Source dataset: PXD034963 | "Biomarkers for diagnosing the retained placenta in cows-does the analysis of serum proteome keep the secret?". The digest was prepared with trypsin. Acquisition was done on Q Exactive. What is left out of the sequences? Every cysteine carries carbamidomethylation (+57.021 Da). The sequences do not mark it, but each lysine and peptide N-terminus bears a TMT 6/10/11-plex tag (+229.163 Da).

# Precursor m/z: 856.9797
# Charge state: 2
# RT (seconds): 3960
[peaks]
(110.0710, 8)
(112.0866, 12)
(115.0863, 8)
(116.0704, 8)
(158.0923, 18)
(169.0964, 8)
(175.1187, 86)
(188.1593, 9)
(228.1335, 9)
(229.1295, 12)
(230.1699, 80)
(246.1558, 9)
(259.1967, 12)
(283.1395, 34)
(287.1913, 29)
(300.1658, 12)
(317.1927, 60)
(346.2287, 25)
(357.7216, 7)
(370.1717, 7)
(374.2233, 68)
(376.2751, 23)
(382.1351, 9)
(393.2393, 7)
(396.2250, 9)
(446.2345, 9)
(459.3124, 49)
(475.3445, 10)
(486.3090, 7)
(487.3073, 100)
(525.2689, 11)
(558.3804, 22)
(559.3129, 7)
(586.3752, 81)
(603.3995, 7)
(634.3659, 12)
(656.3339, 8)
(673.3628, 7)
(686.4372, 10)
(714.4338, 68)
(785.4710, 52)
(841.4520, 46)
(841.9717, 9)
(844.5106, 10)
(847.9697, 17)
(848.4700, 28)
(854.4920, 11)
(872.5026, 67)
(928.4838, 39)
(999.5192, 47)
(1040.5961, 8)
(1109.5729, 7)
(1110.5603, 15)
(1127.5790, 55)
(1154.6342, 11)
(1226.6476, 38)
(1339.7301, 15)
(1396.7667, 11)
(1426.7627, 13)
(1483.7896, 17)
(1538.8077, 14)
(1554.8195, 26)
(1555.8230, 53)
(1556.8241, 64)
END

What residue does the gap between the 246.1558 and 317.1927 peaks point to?
The gap equals 71.0369 and corresponds to alanine (A), which has a residue mass of 71.0371.

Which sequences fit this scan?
{"GSLVQASPANLEAAR": "very strong, 99%"}

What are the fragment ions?
112.0866,Imm-R-NH3
158.0923,y1-NH3
169.0964,internal-PA
175.1187,y1
228.1335,internal-VQ
229.1295,y2-NH3
230.1699,cleaved tag
246.1558,y2
259.1967,a1
283.1395,internal-PAN
287.1913,b1
300.1658,y3-NH3
317.1927,y3
346.2287,a2
370.1717,internal-SPAN
374.2233,b2
396.2250,internal-PANL
446.2345,y4
459.3124,a3
487.3073,b3
525.2689,internal-PANLE
558.3804,a4
586.3752,b4
656.3339,y6-NH3
673.3628,y6
686.4372,a5
714.4338,b5
785.4710,b6
841.4520,y8
844.5106,a7
847.9697,precursor-H2O^2
848.4700,precursor-NH3^2
854.4920,b7-H2O
872.5026,b7
928.4838,y9
999.5192,y10
1040.5961,b9
1109.5729,y11-H2O
1110.5603,y11-NH3
1127.5790,y11
1154.6342,b10
1226.6476,y12
1339.7301,y13
1396.7667,b12
1426.7627,y14

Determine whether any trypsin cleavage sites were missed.
Zero missed sites.

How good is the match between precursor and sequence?
The mass error is +1.7 ppm, as the calculated m/z is 856.9783.

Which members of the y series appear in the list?
y1, y2, y3, y4, y6, y8, y9, y10, y11, y12, y13 and y14.

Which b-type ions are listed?
b1, b2, b3, b4, b5, b6, b7, b9, b10 and b12.